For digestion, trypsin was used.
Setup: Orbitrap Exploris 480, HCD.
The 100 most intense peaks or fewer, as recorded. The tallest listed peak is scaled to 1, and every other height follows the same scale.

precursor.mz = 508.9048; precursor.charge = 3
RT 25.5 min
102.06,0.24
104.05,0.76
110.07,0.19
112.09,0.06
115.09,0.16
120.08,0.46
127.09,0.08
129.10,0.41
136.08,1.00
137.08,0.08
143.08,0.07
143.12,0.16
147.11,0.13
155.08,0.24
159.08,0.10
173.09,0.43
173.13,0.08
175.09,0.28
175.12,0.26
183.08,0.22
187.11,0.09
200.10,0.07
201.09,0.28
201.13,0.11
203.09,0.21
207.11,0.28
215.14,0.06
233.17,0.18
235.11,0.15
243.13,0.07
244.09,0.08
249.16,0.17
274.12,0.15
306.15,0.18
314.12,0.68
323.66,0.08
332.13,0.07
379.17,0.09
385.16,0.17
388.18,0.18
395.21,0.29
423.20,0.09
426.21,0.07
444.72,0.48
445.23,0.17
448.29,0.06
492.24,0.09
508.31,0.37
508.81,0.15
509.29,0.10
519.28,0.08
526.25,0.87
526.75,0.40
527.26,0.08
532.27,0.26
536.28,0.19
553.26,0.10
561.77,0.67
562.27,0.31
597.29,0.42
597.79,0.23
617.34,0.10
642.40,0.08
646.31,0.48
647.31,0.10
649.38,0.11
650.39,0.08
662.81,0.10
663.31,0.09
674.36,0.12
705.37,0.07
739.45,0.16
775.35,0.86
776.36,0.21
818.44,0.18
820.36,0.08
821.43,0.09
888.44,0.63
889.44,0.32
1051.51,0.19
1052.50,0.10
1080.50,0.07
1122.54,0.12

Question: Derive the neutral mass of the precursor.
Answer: Evaluating 3 × (m/z − 1.00728) gives 1523.693 Da.

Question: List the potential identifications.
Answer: EAMAAYLENHGYR
Estimated probability: 0.99

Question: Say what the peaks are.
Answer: [(102.06, "a1"), (104.05, "imm M"), (110.07, "imm H"), (112.09, "imm R-NH3"), (115.09, "internal-AA-CO"), (136.08, "imm Y"), (137.08, "imm Y M+1"), (143.08, "internal-AA"), (173.09, "a2"), (175.09, "internal-AM-CO"), (175.12, "y1"), (183.08, "b2-H2O"), (201.09, "b2"), (203.09, "internal-AM"), (207.11, "internal-AY-CO"), (215.14, "internal-LE-CO"), (235.11, "internal-AY"), (243.13, "internal-LE"), (244.09, "internal-EN"), (274.12, "internal-AMA"), (306.15, "internal-AAY"), (314.12, "b3-H2O"), (323.66, "y5++"), (332.13, "b3"), (379.17, "y6-H2O++"), (385.16, "b4-H2O"), (388.18, "y6++"), (395.21, "y3"), (444.72, "y7++"), (445.23, "y7++ M+1"), (526.25, "y8++"), (526.75, "y8++ M+1"), (527.26, "y8++ M+2"), (532.27, "y4"), (553.26, "y9-NH3++"), (561.77, "y9++"), (562.27, "y9++ M+1"), (597.29, "y10++"), (597.79, "y10++ M+1"), (646.31, "y5"), (647.31, "y5 M+1"), (662.81, "y11++"), (663.31, "y11++ M+1"), (775.35, "y6"), (776.36, "y6 M+1"), (888.44, "y7"), (889.44, "y7 M+1"), (1051.51, "y8"), (1052.50, "y8 M+1"), (1122.54, "y9")]

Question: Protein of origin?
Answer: histidine kinase (C3Y92_15555, A0A4P6HMV2, Solidesulfovibrio carbinolicus), residues 20 to 32.

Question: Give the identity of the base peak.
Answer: m/z 136.08 is identified as imm Y, representing the immonium ion of tyrosine.

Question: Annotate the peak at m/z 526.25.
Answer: Peak m/z 526.25 -> y8++: the last 8 residues (YLENHGYR), charge 2+.